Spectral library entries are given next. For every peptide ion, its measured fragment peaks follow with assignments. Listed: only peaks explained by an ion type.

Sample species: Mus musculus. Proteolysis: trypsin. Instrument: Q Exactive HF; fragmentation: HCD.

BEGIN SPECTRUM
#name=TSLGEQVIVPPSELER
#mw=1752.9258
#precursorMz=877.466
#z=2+
    m/z (Th)     Relative          Ion
     827.422          100           y7
    1039.574           40           y9
     926.490           31           y8
    1138.641           20          y10
     315.130           10      int GEQ
     175.118            9           y1
    1266.696            8          y11
     715.359            7           b7
     697.349            6       b7-H2O
     187.071            6       int GE
     414.197            6     int GEQV
     616.292            5           b6
     171.112            4       int LG
     598.282            4       b6-H2O
     730.371            4           y6
     428.212            4     int LGEQ
     300.155            3      int LGE
     189.087            3           b2
     417.245            3           y3
     258.107            3       int EQ
     653.313            3   int PPSELE
     200.139            3    int QV-CO
     809.408            2       y7-H2O
     228.133            2       int QV
     470.223            2       b5-H2O
     258.143            2      int SLG
     687.361            2           a7
     171.076            2       b2-H2O
     488.236            1           b5
     185.091            1       int PS
     341.180            1       b4-H2O
     240.097            1   int EQ-H2O
     387.186            1     int SLGE
     297.117            1  int GEQ-H2O
     341.219            1      int QVI
     167.080            1   int PS-H2O
END SPECTRUM
Confidence: almost certain, 99%

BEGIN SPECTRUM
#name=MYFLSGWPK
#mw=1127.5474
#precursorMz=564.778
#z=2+
    m/z (Th)     Relative          Ion
     267.115          100           a2
     120.080           98   immonium F
     244.164           64           y2
     129.102           62       y1-H2O
     159.091           56   immonium W
     136.075           51   immonium Y
     147.112           35           y1
     295.109           25           b2
     834.446           24           y7
     130.086           19       y1-NH3
     687.377           17           y6
     574.296           17           y5
     226.154           12       y2-H2O
     487.261            5           y4
     430.242            5           y3
     442.176            4           b3
     331.139            3      int SGW
END SPECTRUM
Confidence: almost certain, 99%

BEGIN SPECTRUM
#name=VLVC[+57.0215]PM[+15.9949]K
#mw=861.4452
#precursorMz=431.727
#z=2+
    m/z (Th)     Relative          Ion
     185.164          100           a2
     391.199           88           y3
     327.201           41     y3-CH4SO
     129.102           40       y1-H2O
     213.159           35           b2
     650.294           25           y5
     147.112           24           y1
     551.226           22           y4
     586.296           22     y5-CH4SO
     487.233           18     y4-CH4SO
     130.086           17       y1-NH3
     699.382           11     y6-CH4SO
     294.147           10           y2
     373.190           10       y3-H2O
     230.149            7     y2-CH4SO
     763.379            7           y6
     133.042            3 immonium C(cam)
     533.215            3       y4-H2O
     276.134            3       y2-H2O
     534.205            2       y4-NH3
END SPECTRUM
Confidence: almost certain, 99%

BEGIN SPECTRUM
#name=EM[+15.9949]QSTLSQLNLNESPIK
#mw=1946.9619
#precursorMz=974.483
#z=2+
    m/z (Th)     Relative          Ion
    1242.656          100          y11
     387.131           80       b3-H2O
     259.073           75       b2-H2O
     914.494           57           y8
    1027.559           33           y9
     357.248           32           y3
    1456.793           28          y13
     444.280           25           y4
    1355.738           25          y12
     277.083           17           b2
     216.096           15       int QS
     276.101           15 int M[+15.9949]Q
END SPECTRUM
Confidence: almost certain, 99%

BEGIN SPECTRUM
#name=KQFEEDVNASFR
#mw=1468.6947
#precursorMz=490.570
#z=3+
    m/z (Th)     Relative          Ion
     594.298          100           y5
     175.118           71           y1
     777.338           67           b6
     480.254           61           y4
     120.081           59     b2-H2O^2
     409.218           49           y3
     577.271           45       y5-NH3
     158.092           29       y1-NH3
     240.133           19       b2-NH3
     305.159           19       y2-NH3
     322.184           19           y2
     239.148           16       b2-H2O
     257.159           14           b2
     693.359           10           y6
     676.340           10       y6-NH3
     533.267            6           b4
     392.193            6       y3-NH3
     405.172            5      int QFE
     404.230            5           b3
     760.309            5       b6-NH3
     876.398            5           b7
END SPECTRUM
Confidence: almost certain, 99%